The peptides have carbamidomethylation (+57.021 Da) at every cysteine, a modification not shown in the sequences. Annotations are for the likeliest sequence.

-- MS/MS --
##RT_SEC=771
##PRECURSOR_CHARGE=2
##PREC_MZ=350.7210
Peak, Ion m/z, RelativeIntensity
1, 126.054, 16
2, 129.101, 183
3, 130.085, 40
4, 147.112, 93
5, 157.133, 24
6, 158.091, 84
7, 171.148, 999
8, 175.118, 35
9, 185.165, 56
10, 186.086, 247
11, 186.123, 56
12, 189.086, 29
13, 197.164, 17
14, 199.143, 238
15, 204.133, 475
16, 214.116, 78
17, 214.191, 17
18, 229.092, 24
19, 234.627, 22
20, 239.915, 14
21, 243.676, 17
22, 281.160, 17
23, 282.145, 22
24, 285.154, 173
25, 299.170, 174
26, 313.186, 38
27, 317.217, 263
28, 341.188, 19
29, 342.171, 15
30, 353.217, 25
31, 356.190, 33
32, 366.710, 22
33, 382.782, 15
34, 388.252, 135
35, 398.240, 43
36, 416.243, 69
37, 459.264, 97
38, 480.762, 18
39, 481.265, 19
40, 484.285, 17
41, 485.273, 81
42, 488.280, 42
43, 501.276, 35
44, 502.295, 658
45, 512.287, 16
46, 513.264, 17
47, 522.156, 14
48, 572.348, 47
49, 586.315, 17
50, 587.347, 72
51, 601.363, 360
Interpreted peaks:
m/z 147.112: y1
m/z 204.133: y2
m/z 317.217: y3
m/z 388.252: y4
m/z 502.295: y5
m/z 601.363: y6
m/z 199.143: b2
m/z 313.186: b3
m/z 129.101: y1-H2O
m/z 130.085: y1-NH3
m/z 186.123: y2-H2O
m/z 485.273: y5-NH3
m/z 171.148: a2
m/z 158.091: int NA-CO
m/z 186.086: int NA
m/z 214.116: int VN
m/z 285.154: int VNA
m/z 299.170: int NAI
m/z 356.190: int NAIG
m/z 398.240: int VNAI
Putative peptide: VVNAIGK (prob. 0.99)
Modified residues: none; Chemical formula: C31H57N9O9; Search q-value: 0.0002; Neutral mass: 699.427 Da; Residues whose order the peaks leave open: none

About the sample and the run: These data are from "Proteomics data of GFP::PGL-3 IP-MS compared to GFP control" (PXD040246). The sample was taken from Caenorhabditis elegans. Experimental condition: material: embryos; treatment: heat stress (26 °C); extract: GFP-Trap immunoprecipitation. Proteins were digested with trypsin. Acquired on Orbitrap Exploris 480 with HCD.